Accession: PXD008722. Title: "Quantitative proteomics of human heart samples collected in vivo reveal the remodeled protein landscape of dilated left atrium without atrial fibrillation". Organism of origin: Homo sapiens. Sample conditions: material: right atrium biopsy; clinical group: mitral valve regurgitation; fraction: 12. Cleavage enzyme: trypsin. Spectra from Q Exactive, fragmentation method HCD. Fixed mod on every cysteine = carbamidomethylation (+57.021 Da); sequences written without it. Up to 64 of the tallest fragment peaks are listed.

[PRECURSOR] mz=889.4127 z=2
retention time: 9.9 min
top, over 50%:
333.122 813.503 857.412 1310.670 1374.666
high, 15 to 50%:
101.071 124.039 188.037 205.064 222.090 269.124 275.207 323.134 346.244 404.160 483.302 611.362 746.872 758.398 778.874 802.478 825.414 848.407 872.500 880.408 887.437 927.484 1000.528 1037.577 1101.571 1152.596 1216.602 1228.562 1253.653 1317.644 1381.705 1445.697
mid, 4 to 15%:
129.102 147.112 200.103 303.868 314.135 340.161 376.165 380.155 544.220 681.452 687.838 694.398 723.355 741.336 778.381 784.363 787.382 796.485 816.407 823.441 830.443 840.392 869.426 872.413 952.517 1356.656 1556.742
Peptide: GM[+15.9949]QAGTDTLEM[+15.9949]QHAKK (high)
Formula: C71H120N22O27S2 | Matched intensity: 68% | Bond coverage: 14 of 15 | Neutral mass: 1776.811 Da | Order taken from the database: G1-M2
Peak annotations:
101.071 Imm-Q
129.102 y1-H2O
147.112 y1
200.103 internal-QA
205.064 b2
269.124 b3-CH4SO
275.207 y2
333.122 b3
340.161 b4-CH4SO
346.244 y3
376.165 a4
404.160 b4
483.302 y4
544.220 b6-H2O
611.362 y5
687.838 y12 2+
694.398 y6-CH4SO
723.355 y13 2+
758.398 y6
778.381 y14-H2O 2+
778.874 y14-NH3 2+
787.382 y14 2+
823.441 y7-CH4SO
857.412 precursor-CH4SO 2+
869.426 y7-H2O
880.408 precursor-H2O 2+
887.437 y7
1000.528 y8
1037.577 y9-CH4SO
1101.571 y9
1152.596 y10-CH4SO
1216.602 y10
1253.653 y11-CH4SO
1310.670 y12-CH4SO
1317.644 y11
1356.656 y12-H2O
1374.666 y12
1381.705 y13-CH4SO
1445.697 y13
1556.742 y14-NH3